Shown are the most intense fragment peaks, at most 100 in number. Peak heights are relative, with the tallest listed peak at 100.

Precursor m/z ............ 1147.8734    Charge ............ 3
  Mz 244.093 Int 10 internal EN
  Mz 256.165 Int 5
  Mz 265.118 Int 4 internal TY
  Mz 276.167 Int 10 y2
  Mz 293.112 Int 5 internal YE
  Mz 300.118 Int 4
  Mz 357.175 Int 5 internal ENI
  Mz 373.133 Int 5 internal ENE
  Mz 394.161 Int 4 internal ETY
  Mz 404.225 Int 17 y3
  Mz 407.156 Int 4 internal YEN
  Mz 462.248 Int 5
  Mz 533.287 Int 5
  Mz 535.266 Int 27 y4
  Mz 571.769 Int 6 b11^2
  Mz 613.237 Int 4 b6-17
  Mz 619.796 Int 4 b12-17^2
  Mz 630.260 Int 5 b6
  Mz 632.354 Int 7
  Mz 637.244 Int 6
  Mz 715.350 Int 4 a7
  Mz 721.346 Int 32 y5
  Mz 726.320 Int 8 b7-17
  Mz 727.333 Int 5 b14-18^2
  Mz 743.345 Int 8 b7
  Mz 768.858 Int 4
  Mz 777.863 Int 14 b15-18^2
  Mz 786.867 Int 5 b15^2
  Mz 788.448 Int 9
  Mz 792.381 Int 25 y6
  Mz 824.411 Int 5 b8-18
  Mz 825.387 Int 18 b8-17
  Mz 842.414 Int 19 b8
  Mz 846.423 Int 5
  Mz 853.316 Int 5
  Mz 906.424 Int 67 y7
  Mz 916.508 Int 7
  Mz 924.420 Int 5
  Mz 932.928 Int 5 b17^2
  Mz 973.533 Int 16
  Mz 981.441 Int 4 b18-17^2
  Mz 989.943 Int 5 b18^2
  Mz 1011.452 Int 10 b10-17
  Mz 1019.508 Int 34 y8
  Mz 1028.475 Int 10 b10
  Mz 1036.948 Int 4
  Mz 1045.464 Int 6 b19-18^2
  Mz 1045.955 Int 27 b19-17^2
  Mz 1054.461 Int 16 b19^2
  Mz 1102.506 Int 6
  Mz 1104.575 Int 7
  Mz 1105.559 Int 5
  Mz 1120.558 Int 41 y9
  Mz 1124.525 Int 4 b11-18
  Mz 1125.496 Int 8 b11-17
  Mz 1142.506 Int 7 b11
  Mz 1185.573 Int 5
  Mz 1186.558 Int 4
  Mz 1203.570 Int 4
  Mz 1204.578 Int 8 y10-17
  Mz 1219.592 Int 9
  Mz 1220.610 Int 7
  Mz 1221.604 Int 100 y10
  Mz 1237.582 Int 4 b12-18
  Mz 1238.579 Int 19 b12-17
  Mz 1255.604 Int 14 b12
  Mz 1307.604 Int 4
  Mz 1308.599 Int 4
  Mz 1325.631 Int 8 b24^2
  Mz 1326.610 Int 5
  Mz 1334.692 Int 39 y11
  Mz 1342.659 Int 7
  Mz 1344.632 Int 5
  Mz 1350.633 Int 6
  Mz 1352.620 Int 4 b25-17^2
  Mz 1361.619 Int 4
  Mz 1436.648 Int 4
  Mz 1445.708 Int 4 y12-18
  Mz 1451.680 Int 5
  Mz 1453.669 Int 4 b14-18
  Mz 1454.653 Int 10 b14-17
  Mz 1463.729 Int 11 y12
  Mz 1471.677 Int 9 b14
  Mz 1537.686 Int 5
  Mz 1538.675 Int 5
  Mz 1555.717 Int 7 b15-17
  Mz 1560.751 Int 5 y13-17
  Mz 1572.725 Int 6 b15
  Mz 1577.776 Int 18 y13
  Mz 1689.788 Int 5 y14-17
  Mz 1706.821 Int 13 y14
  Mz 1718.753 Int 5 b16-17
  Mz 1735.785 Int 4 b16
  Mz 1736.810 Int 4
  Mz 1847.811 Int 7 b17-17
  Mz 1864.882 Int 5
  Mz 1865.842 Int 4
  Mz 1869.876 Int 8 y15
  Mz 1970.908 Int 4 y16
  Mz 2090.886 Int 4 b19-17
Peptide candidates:
#1 QGYSGHLVGENISETYENEITTLNAWMQTR (99%)
PTMs: none | Theoretical neutral mass: 3440.5943 Da | Precursor error: +1.2 ppm | Bond coverage: 21 of 29 | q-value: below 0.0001 | Protein match: Allergen V5/Tpx-1 family protein (Pden_2580, A1B573) | Residues: 118-147 | Measured neutral mass: 3440.598 Da
Probably mixed in: GVVFDTGGISIKPAAGMEEMTMDMGGAGVVAGVMR (3+), giving b3 256.17, y4 462.25, y5 533.29, y6 632.35, y8 788.45, y10 916.51, y13 1219.59, y14 1350.63, y15 1451.68

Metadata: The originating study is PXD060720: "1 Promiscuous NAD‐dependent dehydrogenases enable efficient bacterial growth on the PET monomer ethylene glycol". Species sampled: Paracoccus denitrificans SD1. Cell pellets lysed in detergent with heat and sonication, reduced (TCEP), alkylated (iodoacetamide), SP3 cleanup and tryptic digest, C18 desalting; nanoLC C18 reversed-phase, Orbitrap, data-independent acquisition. Experimental condition: material: cells. Digestion of the proteins employed trypsin. Instrument = Orbitrap Exploris 480; fragmentation = HCD.